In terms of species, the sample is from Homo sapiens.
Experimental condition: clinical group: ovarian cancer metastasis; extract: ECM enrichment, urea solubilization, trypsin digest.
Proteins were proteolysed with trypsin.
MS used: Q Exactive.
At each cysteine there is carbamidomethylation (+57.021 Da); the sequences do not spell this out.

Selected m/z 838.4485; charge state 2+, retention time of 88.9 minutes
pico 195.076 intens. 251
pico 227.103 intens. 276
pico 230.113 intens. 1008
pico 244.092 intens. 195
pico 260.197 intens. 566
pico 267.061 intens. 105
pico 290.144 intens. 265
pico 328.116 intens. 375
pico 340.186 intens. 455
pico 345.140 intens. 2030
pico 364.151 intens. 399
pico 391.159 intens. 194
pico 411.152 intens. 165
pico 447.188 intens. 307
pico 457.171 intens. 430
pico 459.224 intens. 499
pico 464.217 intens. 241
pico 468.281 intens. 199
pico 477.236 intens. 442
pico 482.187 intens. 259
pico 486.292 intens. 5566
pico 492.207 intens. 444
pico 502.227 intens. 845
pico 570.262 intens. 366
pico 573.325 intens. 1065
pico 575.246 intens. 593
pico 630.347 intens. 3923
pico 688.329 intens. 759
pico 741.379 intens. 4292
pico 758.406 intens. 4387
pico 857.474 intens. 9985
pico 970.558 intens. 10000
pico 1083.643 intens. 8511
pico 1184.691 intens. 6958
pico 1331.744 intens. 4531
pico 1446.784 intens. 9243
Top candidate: TQN[Deamidated]FTLLVQGSPELK
Chance of being right: 0.99
Mods: deamidation on N3
Formula: C75H122N18O25
Bonds covered: 11 of 14
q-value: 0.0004
Source protein: Basal cell adhesion molecule (BCAM, P50895)
Organism: Homo sapiens
Neutral mass: 1674.882 Da
Residues the ladder does not order: T1-Q2, P12-E13, L14-K15
Peak labels: internal PE (227.103) | b2+ (230.113) | internal QN[Deamidated] (244.092) | y2+ (260.197) | b3-NH3+ (328.116) | internal PEL (340.186) | b3+ (345.140) | internal N[Deamidated]FT (364.151) | internal QN[Deamidated]F (391.159) | a4+ (464.217) | y4-H2O+ (468.281) | internal N[Deamidated]FTL (477.236) | y4+ (486.292) | b4+ (492.207) | y5+ (573.325) | b5-H2O+ (575.246) | y6+ (630.347) | b6-H2O+ (688.329) | y7-NH3+ (741.379) | y7+ (758.406) | y8+ (857.474) | y9+ (970.558) | y10+ (1083.643) | y11+ (1184.691) | y13+ (1446.784)